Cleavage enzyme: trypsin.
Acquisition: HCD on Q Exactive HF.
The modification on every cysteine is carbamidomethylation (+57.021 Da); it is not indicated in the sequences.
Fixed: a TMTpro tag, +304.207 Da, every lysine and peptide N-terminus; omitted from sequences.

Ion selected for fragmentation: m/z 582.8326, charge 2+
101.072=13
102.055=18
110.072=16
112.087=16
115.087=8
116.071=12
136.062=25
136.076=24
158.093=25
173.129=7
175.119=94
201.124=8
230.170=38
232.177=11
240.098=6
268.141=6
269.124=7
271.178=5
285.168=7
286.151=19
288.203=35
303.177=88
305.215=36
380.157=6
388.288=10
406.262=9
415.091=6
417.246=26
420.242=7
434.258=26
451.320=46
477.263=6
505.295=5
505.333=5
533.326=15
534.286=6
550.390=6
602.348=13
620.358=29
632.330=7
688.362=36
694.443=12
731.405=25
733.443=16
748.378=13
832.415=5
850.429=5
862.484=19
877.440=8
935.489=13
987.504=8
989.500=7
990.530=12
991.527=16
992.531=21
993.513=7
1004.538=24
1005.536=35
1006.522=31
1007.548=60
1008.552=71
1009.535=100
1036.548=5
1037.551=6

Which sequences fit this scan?
EVSLEQR
Chance of being right: 99%
Other possibilities: n/a

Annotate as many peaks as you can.
175.119 -> y1, 303.177 -> y2, 731.405 -> y6, 434.258 -> b1, 533.326 -> b2, 620.358 -> b3, 733.443 -> b4, 862.484 -> b5, 158.093 -> y1-NH3, 285.168 -> y2-H2O, 286.151 -> y2-NH3, 602.348 -> b3-H2O, 406.262 -> a1, 505.333 -> a2, 101.072 -> immonium Q, 102.055 -> immonium E, 112.087 -> immonium R-NH3, 305.215 -> cleaved tag
Likely co-fragmented peptide: GDGVDELR, charge 2, m/z 582.81; its peaks: 288.203 -> y2, 417.246 -> y3, 477.263 -> b2, 534.286 -> b3, 688.362 -> y6, 748.378 -> b5